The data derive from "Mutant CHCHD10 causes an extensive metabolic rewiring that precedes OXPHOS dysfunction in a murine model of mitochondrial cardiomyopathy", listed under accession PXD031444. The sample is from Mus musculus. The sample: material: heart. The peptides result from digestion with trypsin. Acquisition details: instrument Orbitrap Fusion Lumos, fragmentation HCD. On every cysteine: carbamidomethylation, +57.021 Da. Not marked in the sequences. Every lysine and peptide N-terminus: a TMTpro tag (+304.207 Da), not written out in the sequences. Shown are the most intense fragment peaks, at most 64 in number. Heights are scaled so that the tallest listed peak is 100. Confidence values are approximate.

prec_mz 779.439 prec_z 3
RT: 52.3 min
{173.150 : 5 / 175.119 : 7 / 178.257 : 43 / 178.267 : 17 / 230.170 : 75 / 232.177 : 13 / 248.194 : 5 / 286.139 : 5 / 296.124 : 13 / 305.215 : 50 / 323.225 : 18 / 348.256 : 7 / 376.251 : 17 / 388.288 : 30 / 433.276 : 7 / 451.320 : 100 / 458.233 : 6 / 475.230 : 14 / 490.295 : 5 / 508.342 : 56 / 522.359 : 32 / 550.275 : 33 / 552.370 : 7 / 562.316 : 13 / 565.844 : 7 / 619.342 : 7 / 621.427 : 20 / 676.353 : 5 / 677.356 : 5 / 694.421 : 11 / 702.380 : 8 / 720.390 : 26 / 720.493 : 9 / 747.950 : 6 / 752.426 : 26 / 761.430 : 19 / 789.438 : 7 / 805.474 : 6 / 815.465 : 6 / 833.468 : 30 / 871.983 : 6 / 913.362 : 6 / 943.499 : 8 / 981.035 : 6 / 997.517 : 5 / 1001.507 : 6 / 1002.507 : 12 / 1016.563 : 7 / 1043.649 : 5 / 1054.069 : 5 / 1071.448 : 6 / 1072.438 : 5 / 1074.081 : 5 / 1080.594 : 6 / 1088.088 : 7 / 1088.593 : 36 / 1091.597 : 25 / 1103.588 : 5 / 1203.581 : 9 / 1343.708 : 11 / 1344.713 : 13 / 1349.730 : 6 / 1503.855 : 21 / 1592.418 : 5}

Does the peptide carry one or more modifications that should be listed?
None to report.

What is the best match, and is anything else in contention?
AGEGTLPFESCKK [0.99]

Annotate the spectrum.
305.215 [whole tag]; 348.256 [a1]; 376.251 [b1]; 433.276 [b2]; 451.320 [y1]; 562.316 [b3]; 565.844 [y4^2+]; 619.342 [b4]; 702.380 [b5-H2O]; 720.390 [b5]; 752.426 [y7^2+]; 805.474 [a6]; 815.465 [b6-H2O]; 833.468 [b6]; 943.499 [b12^2+]; 981.035 [y12^2+]; 1043.649 [y3]; 1503.855 [y7]

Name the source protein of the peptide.
ATP-binding cassette sub-family C member 9 (Abcc9, P70170), residues 619 to 631.